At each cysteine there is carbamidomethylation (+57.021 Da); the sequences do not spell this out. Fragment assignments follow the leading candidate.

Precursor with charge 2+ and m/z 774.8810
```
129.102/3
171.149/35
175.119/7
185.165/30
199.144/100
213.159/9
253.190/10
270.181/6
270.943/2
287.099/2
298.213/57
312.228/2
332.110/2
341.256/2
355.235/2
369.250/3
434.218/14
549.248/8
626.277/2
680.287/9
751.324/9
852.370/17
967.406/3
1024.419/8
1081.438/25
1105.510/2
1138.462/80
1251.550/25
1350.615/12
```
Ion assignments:
| m/z | ion |
|---|---|
| 171.149 | a2 |
| 175.119 | y1 |
| 185.165 | int VI-CO |
| 199.144 | b2 |
| 213.159 | int VI |
| 270.181 | int VIG |
| 287.099 | int GGGD |
| 298.213 | b3 |
| 312.228 | int VVI |
| 369.250 | int VVIG |
| 434.218 | y3 |
| 549.248 | y4 |
| 626.277 | y12++ |
| 680.287 | y5 |
| 751.324 | y6 |
| 852.370 | y7 |
| 967.406 | y8 |
| 1024.419 | y9 |
| 1081.438 | y10 |
| 1138.462 | y11 |
| 1251.550 | y12 |
| 1350.615 | y13 |
Candidate sequences:
1. VVVIGGGDTAMDCVR (prob. 99%)
Chemical formula: C63H109N19O22S2; Theoretical neutral mass: 1547.7436 Da; Mass error: +2.5 ppm; Share of listed intensity explained: 95%; Bonds covered: 12 of 14; Source protein: Glutamate synthase (NADPH) small subunit (Pden_0490, A1AZA8); Species: Paracoccus denitrificans; Measured neutral mass: 1547.747 Da

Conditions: Sample: Paracoccus denitrificans PD1222. Recorded for this sample: strain: PD1222; material: cells; time: mid-exponential phase; extract: SDS lysate, tryptic peptides (SP3). Digestion enzyme: trypsin. The spectra were recorded on Q Exactive.